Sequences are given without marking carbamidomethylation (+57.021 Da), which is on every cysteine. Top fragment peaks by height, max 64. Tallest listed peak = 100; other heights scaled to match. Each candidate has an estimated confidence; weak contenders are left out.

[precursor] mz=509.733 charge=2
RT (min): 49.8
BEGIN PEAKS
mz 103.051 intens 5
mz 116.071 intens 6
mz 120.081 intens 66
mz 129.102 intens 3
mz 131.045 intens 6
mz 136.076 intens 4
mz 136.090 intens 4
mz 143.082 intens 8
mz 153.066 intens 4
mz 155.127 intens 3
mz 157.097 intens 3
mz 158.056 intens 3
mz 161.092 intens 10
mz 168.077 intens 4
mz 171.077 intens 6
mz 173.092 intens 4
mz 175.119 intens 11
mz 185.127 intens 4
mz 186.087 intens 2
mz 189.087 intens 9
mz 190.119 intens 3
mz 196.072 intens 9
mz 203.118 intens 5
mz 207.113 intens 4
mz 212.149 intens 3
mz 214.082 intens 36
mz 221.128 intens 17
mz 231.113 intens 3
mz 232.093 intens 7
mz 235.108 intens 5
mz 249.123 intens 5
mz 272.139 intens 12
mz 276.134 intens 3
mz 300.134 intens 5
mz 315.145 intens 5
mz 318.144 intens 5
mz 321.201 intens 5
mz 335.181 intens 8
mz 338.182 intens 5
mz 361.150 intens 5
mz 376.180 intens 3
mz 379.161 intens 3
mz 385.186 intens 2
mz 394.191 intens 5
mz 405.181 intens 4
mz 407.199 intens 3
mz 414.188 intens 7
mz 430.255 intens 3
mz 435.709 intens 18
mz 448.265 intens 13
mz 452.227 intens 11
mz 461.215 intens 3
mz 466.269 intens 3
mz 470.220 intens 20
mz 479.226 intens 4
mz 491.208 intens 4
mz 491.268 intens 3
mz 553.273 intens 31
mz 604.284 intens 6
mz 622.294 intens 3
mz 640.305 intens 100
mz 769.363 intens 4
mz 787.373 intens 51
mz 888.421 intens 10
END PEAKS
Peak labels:
ion	m/z
y1	175.12
y2	338.18
y3	452.23
y4	553.27
y5	640.31
y6	787.37
y6²⁺	394.19
y7	888.42
b1	131.05
b2	232.09
b3	379.16
y5-H2O	622.29
y6-H2O	769.36
y6-H2O²⁺	385.19
y7-H2O²⁺	435.71
b2-H2O	214.08
b3-H2O	361.15
a1	103.05
internal ST-CO	161.09
internal ST-H2O	171.08
internal ST	189.09
internal FS-CO	207.11
internal TF-CO	221.13
internal TF-H2O	231.11
internal FS	235.11
internal TF	249.12
imm F	120.08
imm Y	136.08
Ranked matches: {"(+43.01)-STFSTNYR": 0.99}
Mods: carbamylation on the N-terminus; Formula: C43H63N13O16; Species: Homo sapiens; Order not shown by the fragments: none

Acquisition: Origin (species): Homo sapiens. Experimental condition: material: cells; strain: 143B.TK- and its rho0 derivative (mixed); method: SILAC labelling, Q Exactive; silac mix: rho0 cells versus parental 143B.TK- cells. Protein cleavage by trypsin. Fragmentation = HCD.